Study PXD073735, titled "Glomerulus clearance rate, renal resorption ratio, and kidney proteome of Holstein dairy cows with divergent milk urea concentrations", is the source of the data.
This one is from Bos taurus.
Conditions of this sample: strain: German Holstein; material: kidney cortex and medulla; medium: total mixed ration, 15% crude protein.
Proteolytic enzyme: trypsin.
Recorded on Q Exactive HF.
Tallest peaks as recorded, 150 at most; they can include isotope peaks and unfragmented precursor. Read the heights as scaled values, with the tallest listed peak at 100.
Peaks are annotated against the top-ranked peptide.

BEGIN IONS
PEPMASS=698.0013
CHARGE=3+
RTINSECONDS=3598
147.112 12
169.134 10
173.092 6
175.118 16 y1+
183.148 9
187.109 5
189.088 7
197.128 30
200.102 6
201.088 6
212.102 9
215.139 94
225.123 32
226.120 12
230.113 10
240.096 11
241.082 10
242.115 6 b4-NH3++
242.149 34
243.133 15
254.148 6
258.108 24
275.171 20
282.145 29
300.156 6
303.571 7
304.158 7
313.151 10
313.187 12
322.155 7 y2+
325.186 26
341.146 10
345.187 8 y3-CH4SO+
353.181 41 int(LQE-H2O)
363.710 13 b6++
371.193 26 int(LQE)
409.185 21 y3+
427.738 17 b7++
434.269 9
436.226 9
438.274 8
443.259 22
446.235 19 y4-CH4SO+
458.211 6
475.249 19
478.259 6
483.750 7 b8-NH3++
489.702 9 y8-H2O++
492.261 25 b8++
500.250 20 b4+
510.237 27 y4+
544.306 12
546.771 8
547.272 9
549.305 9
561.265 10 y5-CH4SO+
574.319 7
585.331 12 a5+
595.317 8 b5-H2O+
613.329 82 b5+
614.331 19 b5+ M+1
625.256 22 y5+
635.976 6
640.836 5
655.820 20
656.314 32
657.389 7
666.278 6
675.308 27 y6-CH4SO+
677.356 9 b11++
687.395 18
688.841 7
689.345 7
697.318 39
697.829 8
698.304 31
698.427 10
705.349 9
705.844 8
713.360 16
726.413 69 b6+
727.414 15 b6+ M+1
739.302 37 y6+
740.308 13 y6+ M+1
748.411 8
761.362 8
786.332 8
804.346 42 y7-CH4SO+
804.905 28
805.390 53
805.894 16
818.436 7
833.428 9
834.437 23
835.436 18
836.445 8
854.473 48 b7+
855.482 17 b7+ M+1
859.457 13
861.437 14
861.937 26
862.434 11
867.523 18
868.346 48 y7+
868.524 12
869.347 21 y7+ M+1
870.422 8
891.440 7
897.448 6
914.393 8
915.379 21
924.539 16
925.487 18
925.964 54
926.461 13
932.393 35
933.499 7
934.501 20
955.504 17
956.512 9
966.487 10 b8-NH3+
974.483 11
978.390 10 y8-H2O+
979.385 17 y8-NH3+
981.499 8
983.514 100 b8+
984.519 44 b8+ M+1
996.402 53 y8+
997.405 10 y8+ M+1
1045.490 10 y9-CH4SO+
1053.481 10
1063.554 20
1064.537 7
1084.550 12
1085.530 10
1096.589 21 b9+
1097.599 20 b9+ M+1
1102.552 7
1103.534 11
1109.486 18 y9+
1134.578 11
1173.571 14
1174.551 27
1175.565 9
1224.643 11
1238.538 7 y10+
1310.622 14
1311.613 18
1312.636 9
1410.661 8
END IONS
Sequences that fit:
  ERDVILQELQENDTSM[+15.9949]R: high
Mods: oxidation on M16
Calculated monoisotopic mass: 2090.9902 Da
Intensity explained: 41%
Bond coverage: 13 of 16
Observed mass: 2090.982 Da
Likely also present: ELGLYLNTSGQAK/2 at m/z 697.37, with y1+ 147.112, b2+ 243.133, b3+ 300.156, y7+ 705.349, y8+ 818.436, y9+ 981.499